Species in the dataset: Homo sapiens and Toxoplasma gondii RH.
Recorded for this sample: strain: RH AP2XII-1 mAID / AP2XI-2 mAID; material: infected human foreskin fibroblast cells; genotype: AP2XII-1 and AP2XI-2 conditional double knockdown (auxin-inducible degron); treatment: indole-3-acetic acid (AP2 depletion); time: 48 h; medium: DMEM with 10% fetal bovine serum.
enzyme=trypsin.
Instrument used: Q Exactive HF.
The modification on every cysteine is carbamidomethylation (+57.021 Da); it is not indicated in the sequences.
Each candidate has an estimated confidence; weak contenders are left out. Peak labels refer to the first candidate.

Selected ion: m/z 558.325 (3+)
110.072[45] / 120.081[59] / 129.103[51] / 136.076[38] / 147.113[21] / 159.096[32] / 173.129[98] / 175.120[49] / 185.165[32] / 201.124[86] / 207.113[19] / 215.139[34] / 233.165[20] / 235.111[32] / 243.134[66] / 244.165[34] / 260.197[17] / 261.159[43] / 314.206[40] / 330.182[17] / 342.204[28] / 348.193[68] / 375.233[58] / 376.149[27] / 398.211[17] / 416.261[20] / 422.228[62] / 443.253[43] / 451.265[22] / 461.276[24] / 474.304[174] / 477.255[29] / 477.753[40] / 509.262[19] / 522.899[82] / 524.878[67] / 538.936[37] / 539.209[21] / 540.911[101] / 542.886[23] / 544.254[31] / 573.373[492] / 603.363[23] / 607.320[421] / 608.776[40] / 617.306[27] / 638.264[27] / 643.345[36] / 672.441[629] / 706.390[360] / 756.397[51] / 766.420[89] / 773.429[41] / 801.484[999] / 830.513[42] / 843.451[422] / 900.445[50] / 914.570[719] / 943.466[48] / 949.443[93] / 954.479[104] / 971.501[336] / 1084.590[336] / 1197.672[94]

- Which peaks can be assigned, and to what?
  843.45 -> y7, 607.32 -> y5, 706.39 -> y6, 971.50 -> y8, 1084.59 -> y9, 954.48 -> y8-NH3, 1197.67 -> y10, 348.19 -> int. SFL, 422.23 -> y7^2, 120.08 -> immonium F, 175.12 -> y1, 110.07 -> immonium H, 830.51 -> b7, 477.26 -> y8-H2O^2, 461.28 -> int. SFLL, 330.18 -> int. SFL-H2O

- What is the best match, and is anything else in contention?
  1) KSFLLLQHVGEVFR	0.99
Likely interfering peptide: SLLEVVVLSR/2 at m/z 557.85, with 201.12 -> b2, 314.21 -> b3, 375.23 -> y3, 443.25 -> b4, 474.30 -> y4, 573.37 -> y5, 672.44 -> y6, 801.48 -> y7, 914.57 -> y8